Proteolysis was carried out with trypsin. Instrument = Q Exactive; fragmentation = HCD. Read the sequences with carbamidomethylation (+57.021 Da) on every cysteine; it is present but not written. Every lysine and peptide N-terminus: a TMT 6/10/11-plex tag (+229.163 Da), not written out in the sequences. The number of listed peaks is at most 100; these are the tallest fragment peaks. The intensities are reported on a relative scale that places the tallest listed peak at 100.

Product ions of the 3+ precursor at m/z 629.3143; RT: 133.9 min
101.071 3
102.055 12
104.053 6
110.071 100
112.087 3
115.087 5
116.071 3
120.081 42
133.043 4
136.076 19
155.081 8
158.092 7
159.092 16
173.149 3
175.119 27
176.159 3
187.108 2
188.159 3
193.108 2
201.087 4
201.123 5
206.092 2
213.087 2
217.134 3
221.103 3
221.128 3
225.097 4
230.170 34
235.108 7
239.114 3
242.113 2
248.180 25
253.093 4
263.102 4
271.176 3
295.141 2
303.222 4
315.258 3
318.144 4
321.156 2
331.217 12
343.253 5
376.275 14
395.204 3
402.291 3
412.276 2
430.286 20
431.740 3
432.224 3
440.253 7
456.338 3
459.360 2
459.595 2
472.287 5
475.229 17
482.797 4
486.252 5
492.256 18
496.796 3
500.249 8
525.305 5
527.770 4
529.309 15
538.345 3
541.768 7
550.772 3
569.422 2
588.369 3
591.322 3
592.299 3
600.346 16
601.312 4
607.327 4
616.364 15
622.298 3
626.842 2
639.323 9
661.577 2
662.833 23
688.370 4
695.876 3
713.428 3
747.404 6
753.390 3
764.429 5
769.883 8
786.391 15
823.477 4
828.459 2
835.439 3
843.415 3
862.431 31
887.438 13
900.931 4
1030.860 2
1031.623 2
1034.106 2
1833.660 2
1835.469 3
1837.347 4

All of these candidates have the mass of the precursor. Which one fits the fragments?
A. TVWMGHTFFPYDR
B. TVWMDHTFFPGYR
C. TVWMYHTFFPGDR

Option B.

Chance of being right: 99%
Ion assignments:
104.053 immonium M
110.071 immonium H
112.087 immonium R-NH3
120.081 immonium F
136.076 immonium Y
155.081 PG internal
158.092 y1-NH3
159.092 immonium W
175.119 y1
221.103 HT-H2O internal
225.097 DH-CO internal
230.170 intact tag
239.114 HT internal
253.093 DH internal
295.141 FF internal
303.222 a1
318.144 PGY internal
321.156 y2-NH3
331.217 b1
395.204 y3
402.291 a2
412.276 b2-H2O
430.286 b2
475.229 y4-NH3
492.256 y4
500.249 b6++
541.768 b7-H2O++
550.772 b7++
588.369 a3
616.364 b3
622.298 y5-NH3
639.323 y5
747.404 b4
786.391 y6
862.431 b5
887.438 y7